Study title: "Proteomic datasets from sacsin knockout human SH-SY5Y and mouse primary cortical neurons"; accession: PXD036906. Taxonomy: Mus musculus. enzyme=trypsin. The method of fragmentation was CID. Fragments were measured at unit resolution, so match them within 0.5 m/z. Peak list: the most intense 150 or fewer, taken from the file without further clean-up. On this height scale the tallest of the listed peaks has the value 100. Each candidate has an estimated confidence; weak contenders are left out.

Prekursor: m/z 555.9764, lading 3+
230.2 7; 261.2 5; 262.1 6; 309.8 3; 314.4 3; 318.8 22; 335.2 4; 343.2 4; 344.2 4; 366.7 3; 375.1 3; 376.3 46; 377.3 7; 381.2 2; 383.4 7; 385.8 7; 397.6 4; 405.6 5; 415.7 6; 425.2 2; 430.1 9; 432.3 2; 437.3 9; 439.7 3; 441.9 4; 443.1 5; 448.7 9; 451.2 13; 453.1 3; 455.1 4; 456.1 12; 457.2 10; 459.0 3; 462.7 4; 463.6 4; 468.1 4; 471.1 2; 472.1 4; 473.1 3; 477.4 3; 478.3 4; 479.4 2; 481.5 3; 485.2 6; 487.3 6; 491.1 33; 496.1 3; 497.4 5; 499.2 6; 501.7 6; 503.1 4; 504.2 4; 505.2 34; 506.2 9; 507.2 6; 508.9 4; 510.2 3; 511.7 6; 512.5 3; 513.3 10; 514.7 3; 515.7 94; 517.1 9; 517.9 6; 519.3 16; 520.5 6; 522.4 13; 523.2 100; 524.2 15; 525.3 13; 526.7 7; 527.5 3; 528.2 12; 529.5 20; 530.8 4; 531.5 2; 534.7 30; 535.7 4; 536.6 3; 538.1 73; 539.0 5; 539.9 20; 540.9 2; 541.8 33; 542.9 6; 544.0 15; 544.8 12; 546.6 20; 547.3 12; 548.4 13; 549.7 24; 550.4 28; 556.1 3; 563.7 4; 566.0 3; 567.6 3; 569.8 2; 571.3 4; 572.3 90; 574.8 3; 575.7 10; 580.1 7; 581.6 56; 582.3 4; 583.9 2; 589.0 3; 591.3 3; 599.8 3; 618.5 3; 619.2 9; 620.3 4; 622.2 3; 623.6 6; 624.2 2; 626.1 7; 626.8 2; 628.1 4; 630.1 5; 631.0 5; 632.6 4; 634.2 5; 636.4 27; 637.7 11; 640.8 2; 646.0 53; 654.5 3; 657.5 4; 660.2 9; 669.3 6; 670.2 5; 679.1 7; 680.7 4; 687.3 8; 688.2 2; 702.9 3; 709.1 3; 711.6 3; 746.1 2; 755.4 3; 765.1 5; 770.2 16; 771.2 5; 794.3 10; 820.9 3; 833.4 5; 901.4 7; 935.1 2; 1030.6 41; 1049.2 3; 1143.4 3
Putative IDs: {"(+229.16)-LLGPC(+57.02)MEIM(+15.99)K(+229.16)": "99%"}
PTMs: a TMT 6/10/11-plex tag on the N-terminus, carbamidomethylation on C5, oxidation on M9 and a TMT 6/10/11-plex tag on K10
Chemical formula: C67[13C]8H130N14[15N]2O19S3
Error: +0.3 ppm
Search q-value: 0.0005
Taxon: Mus musculus
Ions assigned: 318.8 [y3^2]; 343.2 [b1]; 376.3 [y1]; 377.3 [y1+i]; 448.7 [y5^2]; 451.2 [b6^2]; 513.3 [b3]; 515.7 [b7^2]; 523.2 [y2]; 524.2 [y2+i]; 572.3 [b8^2]; 636.4 [y3]; 646.0 [b9^2]; 1030.6 [b7]